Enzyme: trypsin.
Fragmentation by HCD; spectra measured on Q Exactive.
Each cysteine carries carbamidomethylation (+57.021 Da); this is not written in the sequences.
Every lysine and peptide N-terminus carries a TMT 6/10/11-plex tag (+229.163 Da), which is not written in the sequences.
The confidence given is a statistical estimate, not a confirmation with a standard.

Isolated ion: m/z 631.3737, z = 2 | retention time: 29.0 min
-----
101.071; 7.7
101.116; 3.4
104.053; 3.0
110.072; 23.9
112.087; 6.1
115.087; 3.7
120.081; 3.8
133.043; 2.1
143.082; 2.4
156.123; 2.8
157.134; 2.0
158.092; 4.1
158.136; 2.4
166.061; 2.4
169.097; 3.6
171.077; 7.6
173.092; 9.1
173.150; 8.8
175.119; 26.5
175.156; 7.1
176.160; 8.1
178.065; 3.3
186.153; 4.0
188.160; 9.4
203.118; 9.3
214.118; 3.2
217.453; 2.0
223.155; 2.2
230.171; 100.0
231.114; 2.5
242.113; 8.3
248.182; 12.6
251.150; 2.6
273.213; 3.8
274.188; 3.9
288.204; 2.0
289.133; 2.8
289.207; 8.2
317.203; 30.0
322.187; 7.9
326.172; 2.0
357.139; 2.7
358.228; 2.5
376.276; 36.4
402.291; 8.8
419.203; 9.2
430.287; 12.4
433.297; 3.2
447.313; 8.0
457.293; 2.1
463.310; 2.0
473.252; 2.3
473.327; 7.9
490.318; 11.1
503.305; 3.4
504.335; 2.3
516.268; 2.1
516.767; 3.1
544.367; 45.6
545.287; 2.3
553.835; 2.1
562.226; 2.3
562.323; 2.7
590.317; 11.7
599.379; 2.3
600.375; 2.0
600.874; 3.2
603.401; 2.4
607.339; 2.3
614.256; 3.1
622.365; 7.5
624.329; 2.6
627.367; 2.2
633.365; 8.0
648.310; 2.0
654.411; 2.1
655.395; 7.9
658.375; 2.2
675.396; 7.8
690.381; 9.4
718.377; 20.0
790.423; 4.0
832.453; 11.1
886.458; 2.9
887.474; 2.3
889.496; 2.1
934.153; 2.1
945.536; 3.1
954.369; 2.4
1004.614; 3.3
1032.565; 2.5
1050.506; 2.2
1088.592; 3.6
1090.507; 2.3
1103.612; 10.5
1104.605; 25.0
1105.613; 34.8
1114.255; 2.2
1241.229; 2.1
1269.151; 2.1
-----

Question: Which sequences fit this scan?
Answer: SICQPAK
Reliability: 99%

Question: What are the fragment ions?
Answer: 230.171 = whole tag; 544.367 = y(3); 376.276 = y(1); 317.203 = b(1); 718.377 = b(4); 430.287 = b(2); 590.317 = b(3); 832.453 = y(5); 690.381 = a(4); 402.291 = a(2); 289.207 = a(1); 447.313 = y(2); 655.395 = y(4)-NH3; 101.071 = Imm-Q; 622.365 = p-H2O²⁺; 945.536 = y(6); 886.458 = b(6); 562.323 = a(3); 654.411 = y(4)-H2O; 133.043 = Imm-C(cam)

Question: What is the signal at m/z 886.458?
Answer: m/z 886.458 represents b(6), namely the first 6 residues (SICQPA), charge 1+.

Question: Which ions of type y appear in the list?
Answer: y1, y2, y3, y5 and y6.

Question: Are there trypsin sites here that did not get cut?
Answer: Count: 0.

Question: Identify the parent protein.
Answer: Nuclear factor of activated T-cells, cytoplasmic 2 (LOC100696566, I3JIJ9), residues 621 to 627.